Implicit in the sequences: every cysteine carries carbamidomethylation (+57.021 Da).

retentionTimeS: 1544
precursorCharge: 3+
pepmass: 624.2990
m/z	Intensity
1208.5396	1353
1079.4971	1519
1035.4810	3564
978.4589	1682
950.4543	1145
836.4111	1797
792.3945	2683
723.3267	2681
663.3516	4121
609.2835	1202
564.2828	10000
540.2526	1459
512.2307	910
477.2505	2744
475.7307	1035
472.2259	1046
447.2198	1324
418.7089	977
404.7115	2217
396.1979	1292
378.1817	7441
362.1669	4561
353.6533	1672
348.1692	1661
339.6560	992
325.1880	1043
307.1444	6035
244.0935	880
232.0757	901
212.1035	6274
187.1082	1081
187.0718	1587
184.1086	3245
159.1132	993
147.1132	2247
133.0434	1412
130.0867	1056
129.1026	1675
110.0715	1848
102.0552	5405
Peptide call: (+26.02)-ANLM(+15.99)HNLGGEEVSVACK
Estimated confidence: 80%
Not ruled out: none of these - 20%
Assignments:
imm(E) 102.0552
imm(H) 110.0715
y(1)-H2O 129.1026
y(1)-NH3 130.0867
imm(C(cam)) 133.0434
y(1) 147.1132
VS-CO internal 159.1132
a(2) 184.1086
GE internal 187.0718
VS internal 187.1082
b(2) 212.1035
AC internal 232.0757
GGE internal 244.0935
y(2) 307.1444
b(3) 325.1880
b(6)-NH3++ 353.6533
b(6)++ 362.1669
y(3) 378.1817
b(7)++ 418.7089
b(8)++ 447.2198
b(4) 472.2259
b(9)++ 475.7307
y(4) 477.2505
NLM(+15.99)H internal 512.2307
b(10)++ 540.2526
y(5) 564.2828
b(5) 609.2835
y(6) 663.3516
b(6) 723.3267
y(7) 792.3945
b(7) 836.4111
b(9) 950.4543
y(9) 978.4589
y(10) 1035.4810
b(10) 1079.4971
b(11) 1208.5396

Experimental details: Sample from Mus musculus. The sample: material: blood plasma. Cleaved with trypsin. Note that fragmentation was by HCD.